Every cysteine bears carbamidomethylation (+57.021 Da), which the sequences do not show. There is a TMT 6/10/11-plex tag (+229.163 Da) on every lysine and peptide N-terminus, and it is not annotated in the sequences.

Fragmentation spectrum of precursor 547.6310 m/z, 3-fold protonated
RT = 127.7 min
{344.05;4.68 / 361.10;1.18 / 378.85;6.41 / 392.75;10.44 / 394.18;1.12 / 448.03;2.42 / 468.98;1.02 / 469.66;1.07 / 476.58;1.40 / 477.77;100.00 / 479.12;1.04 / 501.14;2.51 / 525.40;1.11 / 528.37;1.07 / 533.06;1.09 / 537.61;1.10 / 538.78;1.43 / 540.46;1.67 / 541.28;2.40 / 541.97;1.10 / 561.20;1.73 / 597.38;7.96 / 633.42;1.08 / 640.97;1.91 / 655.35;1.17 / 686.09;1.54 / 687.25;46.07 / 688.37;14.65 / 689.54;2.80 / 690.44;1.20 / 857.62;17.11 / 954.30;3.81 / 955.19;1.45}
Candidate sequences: {"AEAWPPAQISWR": 0.99}
Modified residues: only the fixed ones
Calculated monoisotopic mass: 1639.8674 Da
Mass error: +2.3 ppm
Intensity explained: 80%
Bond coverage: 4 of 11
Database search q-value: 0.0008
Precursor neutral mass: 1639.871 Da
Peak labels: 392.75 is b5++, 448.03 is y3, 477.77 is y8++, 501.14 is b3, 687.25 is b4, 688.37 is b4 M+1, 857.62 is y7, 954.30 is y8, 955.19 is y8 M+1

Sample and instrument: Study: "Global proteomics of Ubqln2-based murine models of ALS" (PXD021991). The study covers Homo sapiens and Mus musculus. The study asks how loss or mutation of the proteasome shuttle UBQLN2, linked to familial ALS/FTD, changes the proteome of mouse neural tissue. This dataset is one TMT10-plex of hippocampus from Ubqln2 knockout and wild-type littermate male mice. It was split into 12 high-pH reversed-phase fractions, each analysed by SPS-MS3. Sample conditions: material: hippocampus; tmt channels: Ubqln2 knockout and wild type littermates mixed; method: TMT10-plex SPS-MS3, Orbitrap Fusion; fraction: 10. The proteins underwent trypsin digestion. Dissociation method: CID. MS2 resolution: low (0.5 m/z tolerance).